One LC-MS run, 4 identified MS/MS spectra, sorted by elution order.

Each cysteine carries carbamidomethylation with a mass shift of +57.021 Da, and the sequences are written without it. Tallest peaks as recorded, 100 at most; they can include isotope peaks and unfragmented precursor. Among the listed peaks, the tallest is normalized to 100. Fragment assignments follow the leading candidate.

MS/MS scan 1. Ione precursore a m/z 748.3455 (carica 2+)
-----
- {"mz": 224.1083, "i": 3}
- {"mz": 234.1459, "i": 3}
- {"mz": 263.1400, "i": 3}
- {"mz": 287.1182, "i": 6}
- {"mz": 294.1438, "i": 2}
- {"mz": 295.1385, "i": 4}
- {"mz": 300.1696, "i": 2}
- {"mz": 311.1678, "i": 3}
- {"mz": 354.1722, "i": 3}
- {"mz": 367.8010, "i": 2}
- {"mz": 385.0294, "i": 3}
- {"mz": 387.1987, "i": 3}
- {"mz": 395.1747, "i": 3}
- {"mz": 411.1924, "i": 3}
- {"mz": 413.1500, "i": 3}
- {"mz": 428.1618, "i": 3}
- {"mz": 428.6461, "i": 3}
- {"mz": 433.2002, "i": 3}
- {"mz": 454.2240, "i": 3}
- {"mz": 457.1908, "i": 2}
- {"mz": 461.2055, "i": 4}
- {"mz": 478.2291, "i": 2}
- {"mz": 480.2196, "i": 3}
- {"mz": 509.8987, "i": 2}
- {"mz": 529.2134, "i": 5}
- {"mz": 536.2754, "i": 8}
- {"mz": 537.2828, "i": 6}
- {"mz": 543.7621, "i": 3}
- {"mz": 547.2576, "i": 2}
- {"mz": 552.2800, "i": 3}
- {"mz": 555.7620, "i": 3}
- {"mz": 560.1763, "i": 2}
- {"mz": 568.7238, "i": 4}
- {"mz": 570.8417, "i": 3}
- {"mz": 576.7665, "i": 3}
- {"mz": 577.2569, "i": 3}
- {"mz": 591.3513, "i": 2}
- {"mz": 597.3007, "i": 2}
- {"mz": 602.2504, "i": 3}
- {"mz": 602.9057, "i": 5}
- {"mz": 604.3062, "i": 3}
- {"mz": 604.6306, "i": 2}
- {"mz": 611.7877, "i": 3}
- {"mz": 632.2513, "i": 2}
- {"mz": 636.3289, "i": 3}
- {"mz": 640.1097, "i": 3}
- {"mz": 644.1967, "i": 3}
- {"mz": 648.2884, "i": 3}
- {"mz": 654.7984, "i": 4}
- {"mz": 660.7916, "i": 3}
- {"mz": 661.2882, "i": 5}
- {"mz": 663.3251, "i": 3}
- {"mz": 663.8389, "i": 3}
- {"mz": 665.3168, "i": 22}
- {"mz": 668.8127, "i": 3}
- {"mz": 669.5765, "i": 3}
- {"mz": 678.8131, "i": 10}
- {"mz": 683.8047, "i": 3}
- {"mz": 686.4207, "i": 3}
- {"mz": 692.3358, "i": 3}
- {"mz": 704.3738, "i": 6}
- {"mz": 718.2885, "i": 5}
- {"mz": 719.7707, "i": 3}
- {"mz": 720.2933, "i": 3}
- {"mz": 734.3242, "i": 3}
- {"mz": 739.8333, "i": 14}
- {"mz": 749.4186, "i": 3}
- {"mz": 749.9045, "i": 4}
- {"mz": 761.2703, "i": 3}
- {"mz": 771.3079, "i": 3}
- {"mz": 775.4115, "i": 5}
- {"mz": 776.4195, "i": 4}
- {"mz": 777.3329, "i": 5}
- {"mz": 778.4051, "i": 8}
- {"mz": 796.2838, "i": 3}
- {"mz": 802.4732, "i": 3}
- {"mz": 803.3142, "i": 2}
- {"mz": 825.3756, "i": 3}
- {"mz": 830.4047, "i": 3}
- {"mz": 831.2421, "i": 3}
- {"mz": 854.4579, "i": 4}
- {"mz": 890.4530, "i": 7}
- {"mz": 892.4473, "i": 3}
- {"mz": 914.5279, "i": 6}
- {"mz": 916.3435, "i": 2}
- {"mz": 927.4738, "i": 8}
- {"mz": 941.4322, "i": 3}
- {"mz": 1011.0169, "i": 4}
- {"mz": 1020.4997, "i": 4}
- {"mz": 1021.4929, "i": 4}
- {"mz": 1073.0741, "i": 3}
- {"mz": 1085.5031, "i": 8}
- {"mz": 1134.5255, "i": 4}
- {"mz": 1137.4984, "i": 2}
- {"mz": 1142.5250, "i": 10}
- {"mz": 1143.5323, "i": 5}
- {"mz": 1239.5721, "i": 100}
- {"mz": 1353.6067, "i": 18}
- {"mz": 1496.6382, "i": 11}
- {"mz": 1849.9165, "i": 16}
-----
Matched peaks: b4 = 354.1722 | b5 = 411.1924 | y4 = 536.2754 | y4 13C = 537.2828 | y5-NH3 = 648.2884 | y5 = 665.3168 | b7 = 718.2885 | precursor-NH3^2 = 739.8333 | y6 = 778.4051 | y8 = 1085.5031 | y9 = 1142.5250 | y9 13C = 1143.5323 | y10 = 1239.5721 | y11 = 1353.6067
Assignment: AANPGCFLEDFVR (firm)
Modified residues: only the fixed ones | Cleavages seen: 7 of 12 | Source protein: Rab3 GTPase-activating protein catalytic subunit (RAB3GAP1, A0A3Q1MFP2)

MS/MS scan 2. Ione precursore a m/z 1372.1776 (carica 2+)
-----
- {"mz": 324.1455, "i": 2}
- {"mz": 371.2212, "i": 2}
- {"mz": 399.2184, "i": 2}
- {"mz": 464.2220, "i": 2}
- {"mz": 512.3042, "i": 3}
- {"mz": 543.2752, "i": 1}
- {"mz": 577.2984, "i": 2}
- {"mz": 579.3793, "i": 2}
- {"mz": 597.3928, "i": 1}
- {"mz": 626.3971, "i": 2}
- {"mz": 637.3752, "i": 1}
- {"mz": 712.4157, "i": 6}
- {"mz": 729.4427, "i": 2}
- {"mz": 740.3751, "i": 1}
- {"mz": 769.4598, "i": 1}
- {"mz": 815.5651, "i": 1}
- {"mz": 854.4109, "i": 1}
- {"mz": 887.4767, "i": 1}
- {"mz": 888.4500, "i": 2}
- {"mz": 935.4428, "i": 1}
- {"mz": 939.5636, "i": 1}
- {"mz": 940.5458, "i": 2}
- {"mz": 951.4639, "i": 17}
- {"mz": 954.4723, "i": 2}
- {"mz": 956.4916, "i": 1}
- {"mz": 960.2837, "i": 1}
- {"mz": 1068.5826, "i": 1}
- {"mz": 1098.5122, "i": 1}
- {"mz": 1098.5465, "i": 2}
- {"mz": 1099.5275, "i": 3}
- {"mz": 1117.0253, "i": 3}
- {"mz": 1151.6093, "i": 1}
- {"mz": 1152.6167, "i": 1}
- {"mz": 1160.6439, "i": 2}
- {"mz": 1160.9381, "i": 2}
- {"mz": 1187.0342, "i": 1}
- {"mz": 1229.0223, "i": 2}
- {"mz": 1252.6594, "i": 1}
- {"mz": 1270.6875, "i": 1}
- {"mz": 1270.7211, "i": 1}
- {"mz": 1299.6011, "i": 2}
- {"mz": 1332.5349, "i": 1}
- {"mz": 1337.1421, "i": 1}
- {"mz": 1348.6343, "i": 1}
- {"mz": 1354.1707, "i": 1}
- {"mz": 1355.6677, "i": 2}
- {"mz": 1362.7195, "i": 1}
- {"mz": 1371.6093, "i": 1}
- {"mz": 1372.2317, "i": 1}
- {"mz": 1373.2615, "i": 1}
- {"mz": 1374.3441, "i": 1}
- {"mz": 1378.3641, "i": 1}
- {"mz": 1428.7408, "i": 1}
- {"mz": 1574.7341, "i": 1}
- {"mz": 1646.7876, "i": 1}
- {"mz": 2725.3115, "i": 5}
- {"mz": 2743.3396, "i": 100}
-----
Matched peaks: y4 = 464.2220 | b5 = 512.3042 | y5 = 577.2984 | b7 = 712.4157 | y6 = 740.3751 | y7 = 854.4109 | b9 = 939.5636 | y8 = 951.4639 | b10 = 1068.5826 | y9 = 1098.5465 | b11-H2O = 1151.6093 | b11-NH3 = 1152.6167 | b12-H2O = 1252.6594 | b12 = 1270.6875 | y11 = 1299.6011 | y14 = 1574.7341 | precursor = 2743.3396
Assignment: LIAVDISQVETTSSSNFPNYIAAM(ox)R (good)
Modified residues: oxidation on M24 | Cleavages seen: 13 of 24 | Source protein: sn-1-specific diacylglycerol lipase ABHD11 (ABHD11, Q3SZ73)

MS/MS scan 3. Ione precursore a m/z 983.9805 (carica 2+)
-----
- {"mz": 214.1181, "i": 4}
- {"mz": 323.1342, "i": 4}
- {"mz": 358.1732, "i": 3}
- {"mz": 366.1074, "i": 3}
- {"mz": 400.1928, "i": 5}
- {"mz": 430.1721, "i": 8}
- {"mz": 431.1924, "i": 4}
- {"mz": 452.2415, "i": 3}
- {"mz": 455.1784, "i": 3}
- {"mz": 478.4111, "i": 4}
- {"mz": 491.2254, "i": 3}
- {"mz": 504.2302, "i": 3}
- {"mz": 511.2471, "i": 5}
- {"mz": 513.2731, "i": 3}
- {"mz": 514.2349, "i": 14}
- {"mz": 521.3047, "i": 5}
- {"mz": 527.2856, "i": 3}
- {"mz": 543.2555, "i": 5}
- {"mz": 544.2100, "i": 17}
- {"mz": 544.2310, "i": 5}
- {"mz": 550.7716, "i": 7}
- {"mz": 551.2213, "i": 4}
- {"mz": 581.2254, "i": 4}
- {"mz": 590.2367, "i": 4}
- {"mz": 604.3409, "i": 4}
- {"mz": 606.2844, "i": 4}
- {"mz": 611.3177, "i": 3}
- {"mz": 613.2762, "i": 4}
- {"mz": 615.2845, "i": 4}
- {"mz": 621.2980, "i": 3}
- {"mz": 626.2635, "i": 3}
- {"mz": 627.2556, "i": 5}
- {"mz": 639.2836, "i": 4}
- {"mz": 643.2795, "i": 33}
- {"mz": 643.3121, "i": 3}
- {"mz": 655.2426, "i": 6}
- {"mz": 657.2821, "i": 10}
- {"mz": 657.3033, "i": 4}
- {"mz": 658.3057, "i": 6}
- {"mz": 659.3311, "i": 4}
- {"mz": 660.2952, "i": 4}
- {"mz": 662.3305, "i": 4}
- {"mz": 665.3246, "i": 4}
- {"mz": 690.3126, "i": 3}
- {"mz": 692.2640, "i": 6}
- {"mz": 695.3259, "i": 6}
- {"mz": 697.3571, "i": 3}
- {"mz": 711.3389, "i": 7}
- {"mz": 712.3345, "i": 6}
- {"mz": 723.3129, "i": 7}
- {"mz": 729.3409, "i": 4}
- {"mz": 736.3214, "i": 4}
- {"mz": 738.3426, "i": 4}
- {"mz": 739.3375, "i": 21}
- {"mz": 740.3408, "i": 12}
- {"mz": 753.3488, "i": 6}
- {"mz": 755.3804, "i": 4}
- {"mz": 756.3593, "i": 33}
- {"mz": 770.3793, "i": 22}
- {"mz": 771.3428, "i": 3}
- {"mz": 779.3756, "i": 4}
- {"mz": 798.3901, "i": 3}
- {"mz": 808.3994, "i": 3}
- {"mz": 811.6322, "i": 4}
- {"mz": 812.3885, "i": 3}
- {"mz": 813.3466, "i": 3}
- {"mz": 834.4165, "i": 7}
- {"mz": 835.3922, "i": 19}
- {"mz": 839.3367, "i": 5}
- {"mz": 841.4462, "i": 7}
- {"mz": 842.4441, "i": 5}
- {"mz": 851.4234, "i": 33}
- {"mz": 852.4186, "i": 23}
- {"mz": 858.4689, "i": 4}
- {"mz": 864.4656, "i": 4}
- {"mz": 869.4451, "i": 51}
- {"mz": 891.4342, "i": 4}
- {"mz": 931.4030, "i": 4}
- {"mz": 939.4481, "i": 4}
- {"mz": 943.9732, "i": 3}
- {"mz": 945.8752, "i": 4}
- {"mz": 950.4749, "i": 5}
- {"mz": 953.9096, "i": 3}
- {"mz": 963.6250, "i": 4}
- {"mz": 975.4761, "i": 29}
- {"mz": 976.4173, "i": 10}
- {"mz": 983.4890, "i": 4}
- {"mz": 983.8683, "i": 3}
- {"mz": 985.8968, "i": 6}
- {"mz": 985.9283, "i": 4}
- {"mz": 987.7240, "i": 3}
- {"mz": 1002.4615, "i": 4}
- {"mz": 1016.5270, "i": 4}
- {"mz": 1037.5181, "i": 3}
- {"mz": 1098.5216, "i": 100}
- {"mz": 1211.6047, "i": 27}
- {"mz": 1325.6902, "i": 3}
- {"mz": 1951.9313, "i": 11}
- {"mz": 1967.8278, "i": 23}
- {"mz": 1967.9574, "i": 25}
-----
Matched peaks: b2 = 214.1181 | b3 = 400.1928 | internal WNE = 430.1721 | internal PGFE = 431.1924 | b4 = 514.2349 | y4 = 521.3047 | internal WNEI = 543.2555 | internal NWNE = 544.2100 | y5-CH4SO = 604.3409 | a5 = 615.2845 | b5 = 643.2795 | internal PGFEM(ox)N = 692.2640 | b6-NH3 = 739.3375 | b6-NH3 13C = 740.3408 | b6 = 756.3593 | y6-H2O = 779.3756 | a7 = 841.4462 | a7 13C = 842.4441 | b7 = 869.4451 | precursor-NH3^2 = 975.4761 | y9 = 1098.5216 | y10 = 1211.6047
Assignment: VNWNEILPGFEM(ox)NFIK (good)
Modified residues: oxidation on M12 | Cleavages seen: 7 of 15 | Source protein: Metalloendopeptidase (ASTL, A0AAA9SZV8)

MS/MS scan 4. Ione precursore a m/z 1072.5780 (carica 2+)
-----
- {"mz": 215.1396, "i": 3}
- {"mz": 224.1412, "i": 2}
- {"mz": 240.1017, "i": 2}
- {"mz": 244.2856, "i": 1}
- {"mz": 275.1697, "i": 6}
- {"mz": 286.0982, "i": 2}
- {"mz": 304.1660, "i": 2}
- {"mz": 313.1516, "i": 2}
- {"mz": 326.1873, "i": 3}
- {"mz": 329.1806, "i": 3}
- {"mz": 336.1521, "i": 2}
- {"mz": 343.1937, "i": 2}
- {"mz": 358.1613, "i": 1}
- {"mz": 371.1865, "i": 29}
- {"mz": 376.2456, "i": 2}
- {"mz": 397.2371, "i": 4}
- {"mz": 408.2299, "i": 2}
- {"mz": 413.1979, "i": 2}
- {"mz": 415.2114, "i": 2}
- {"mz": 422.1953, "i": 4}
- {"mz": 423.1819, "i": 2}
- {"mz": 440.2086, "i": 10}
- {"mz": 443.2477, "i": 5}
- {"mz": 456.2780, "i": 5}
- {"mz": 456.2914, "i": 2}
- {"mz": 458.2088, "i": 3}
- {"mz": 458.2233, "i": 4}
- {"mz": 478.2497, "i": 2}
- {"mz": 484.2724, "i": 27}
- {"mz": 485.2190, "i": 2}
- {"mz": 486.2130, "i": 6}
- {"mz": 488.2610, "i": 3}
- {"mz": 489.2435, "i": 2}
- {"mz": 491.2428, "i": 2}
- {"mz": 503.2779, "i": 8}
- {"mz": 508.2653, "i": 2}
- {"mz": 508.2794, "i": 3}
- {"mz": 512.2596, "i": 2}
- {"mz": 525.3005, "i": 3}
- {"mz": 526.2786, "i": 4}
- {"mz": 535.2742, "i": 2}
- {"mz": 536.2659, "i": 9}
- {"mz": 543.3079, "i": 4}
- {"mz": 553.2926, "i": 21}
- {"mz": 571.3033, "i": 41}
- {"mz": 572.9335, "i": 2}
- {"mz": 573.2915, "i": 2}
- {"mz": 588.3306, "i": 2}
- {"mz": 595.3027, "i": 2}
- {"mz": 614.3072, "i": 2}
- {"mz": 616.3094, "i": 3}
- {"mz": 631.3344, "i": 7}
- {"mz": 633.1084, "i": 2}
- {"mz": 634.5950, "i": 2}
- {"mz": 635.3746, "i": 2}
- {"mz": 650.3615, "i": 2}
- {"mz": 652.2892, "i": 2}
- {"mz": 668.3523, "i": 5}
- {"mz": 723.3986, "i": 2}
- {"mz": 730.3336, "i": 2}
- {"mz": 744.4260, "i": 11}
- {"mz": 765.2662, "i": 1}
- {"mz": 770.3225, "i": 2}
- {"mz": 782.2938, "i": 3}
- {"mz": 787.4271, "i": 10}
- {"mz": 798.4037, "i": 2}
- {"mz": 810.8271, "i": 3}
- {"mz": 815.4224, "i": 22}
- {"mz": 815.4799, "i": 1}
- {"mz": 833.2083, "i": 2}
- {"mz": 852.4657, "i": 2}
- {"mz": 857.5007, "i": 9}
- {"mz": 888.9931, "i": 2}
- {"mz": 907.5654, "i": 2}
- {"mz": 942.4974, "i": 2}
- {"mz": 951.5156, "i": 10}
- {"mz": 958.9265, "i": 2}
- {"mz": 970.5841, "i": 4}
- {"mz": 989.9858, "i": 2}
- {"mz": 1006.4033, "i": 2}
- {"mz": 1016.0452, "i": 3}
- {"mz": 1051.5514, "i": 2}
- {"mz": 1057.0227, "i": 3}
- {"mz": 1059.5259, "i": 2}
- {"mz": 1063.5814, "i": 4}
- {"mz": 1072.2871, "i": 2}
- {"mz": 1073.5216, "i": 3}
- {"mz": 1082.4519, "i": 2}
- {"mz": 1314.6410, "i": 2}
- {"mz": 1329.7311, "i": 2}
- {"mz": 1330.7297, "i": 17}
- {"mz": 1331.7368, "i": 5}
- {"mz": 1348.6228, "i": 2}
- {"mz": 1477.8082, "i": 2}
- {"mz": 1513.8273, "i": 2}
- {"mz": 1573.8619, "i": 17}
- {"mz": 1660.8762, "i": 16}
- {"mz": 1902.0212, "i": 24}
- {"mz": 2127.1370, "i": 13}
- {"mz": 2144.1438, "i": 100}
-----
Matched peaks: a2 = 215.1396 | y2 = 275.1697 | internal QLS = 329.1806 | a3 = 343.1937 | b3 = 371.1865 | a4 = 456.2780 | internal EQLS = 458.2233 | b4 = 484.2724 | internal PFPF = 489.2435 | y4 = 503.2779 | y9^2 = 543.3079 | b5-H2O = 553.2926 | b5 = 571.3033 | y5-NH3 = 614.3072 | y5 = 631.3344 | b6 = 668.3523 | y6 = 744.4260 | y13^2 = 787.4271 | b7-NH3 = 798.4037 | b7 = 815.4224 | y7 = 857.5007 | y16^2 = 951.5156 | y8 = 970.5841 | y17^2 = 1016.0452 | precursor-H2O^2 = 1063.5814 | y11 = 1329.7311 | b13 = 1513.8273 | y13 = 1573.8619 | y14 = 1660.8762 | y16 = 1902.0212 | precursor = 2144.1438
Assignment: IEQLSPFPFDLLLQEVQK (firm)
Modified residues: none | Cleavages seen: 14 of 17

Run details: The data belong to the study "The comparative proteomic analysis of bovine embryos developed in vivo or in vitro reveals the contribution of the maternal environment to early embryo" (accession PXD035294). Sample: Bos taurus. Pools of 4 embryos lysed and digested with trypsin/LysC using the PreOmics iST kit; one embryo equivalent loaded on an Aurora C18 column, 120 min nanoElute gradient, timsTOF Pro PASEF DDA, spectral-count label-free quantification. Recorded for this sample: material: pool of 4 embryos; time: 4-6 cell stage. Proteolysis was carried out with trypsin. Recorded on timsTOF.